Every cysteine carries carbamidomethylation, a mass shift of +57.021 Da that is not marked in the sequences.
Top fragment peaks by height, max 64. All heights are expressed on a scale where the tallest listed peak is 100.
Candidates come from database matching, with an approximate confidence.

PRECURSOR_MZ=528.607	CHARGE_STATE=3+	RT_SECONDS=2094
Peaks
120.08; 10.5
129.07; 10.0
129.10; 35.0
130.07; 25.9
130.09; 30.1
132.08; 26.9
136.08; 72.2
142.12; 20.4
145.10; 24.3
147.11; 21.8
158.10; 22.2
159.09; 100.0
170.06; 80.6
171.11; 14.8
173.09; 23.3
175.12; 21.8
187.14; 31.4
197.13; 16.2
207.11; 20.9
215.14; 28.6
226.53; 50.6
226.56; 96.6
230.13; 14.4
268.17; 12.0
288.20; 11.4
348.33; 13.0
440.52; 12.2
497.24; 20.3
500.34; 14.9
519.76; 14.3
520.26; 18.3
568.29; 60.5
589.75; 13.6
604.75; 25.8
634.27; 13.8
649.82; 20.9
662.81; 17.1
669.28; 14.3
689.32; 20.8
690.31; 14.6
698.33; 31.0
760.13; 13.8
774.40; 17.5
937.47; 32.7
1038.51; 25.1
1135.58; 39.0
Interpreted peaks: 175.12 is y1 +R, 288.20 is y2 +L, 774.40 is y6, 937.47 is y7 +Y, 1038.51 is y8 +T, 519.76 is y8^2, 1135.58 is y9 +P, 568.29 is y9^2, 649.82 is y10^2 +Y, 215.14 is b2 +LT, 197.13 is b2-H2O, 268.17 is b3-H2O, 187.14 is a2, 136.08 is imm Y
Putative IDs: {"LTAYPTYDKNELR": 0.99}
PTMs: none | Precursor neutral mass: 1582.799 Da | Order not fixed by the main ion series: L1-T2, D8-E11

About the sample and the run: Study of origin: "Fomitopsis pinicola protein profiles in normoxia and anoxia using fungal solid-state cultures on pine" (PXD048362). Origin (species): Fomitopsis pinicola. Protein cleavage by trypsin. MS/MS acquired on Orbitrap Exploris 480.